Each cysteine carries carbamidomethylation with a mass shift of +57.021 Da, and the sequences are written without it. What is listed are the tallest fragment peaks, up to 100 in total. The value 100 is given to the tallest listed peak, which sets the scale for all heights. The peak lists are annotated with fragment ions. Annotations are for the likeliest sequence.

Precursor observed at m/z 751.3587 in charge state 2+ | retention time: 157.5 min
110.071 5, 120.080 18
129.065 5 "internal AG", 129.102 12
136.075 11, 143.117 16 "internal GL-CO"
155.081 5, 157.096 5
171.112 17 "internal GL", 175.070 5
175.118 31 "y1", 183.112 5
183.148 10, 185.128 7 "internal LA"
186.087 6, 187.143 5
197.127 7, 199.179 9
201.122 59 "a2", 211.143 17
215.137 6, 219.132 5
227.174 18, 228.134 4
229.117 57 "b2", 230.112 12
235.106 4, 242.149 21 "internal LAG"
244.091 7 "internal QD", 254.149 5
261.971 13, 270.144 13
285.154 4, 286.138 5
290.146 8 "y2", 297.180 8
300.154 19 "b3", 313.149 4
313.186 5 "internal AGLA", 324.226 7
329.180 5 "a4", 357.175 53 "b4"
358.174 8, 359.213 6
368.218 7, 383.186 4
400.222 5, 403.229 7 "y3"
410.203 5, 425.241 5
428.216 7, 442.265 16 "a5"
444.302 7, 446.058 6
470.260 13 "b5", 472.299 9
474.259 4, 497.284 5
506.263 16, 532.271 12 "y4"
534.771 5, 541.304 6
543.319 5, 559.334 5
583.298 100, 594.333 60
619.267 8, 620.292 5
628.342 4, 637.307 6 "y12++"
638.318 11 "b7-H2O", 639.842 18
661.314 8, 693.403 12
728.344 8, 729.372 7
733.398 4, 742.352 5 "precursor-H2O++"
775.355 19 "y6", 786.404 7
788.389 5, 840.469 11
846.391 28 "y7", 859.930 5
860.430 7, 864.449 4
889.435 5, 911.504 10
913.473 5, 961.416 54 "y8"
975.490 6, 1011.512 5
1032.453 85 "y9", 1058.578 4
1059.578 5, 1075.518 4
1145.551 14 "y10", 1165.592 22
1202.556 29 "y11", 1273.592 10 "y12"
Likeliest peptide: DLAGLADAQDELDR, probability 0.55; DLAGLADANEELDR, probability 0.35
Neutral mass: 1500.703 Da

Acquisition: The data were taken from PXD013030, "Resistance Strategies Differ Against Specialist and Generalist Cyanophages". Experimental condition: organism: Synechococcus; treatment: cyanophage infection. Digestion enzyme: trypsin. The instrument in this experiment was Q Exactive; ions were fragmented by HCD.